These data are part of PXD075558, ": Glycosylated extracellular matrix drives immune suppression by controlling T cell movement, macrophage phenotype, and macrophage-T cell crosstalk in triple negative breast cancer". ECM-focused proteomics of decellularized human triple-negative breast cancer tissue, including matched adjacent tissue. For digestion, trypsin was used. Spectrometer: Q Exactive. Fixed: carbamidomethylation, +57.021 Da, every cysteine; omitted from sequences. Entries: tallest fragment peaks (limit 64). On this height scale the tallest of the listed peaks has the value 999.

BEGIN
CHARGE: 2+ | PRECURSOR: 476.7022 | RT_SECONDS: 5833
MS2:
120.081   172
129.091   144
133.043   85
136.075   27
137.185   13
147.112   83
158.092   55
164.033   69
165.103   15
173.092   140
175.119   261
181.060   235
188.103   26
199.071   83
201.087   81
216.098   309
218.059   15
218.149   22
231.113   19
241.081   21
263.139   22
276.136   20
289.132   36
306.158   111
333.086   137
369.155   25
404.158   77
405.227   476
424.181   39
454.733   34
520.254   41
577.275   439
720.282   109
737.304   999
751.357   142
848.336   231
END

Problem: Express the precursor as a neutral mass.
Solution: That works out to 951.390 Da: (m/z − 1.00728) × 2.

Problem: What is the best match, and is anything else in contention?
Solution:
- SQCGDVMR [0.99]

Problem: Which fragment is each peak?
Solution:
* 133.043 = imm(C(cam))
* 158.092 = y1-NH3
* 175.119 = y1
* 188.103 = a2
* 199.071 = b2-NH3
* 216.098 = b2
* 218.059 = CG internal
* 289.132 = y2-NH3
* 306.158 = y2
* 333.086 = CGD internal
* 369.155 = y6(2+)
* 405.227 = y3
* 424.181 = y7-H2O(2+)
* 520.254 = y4
* 577.275 = y5
* 720.282 = y6-NH3
* 737.304 = y6
* 848.336 = y7-NH3

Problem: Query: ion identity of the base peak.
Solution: m/z 737.304 is assigned as y6, that is, the last 6 residues (CGDVMR), charge 1+.

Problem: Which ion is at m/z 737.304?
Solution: m/z: 737.304 | Ion: y6 | Description: the last 6 residues (CGDVMR), charge 1+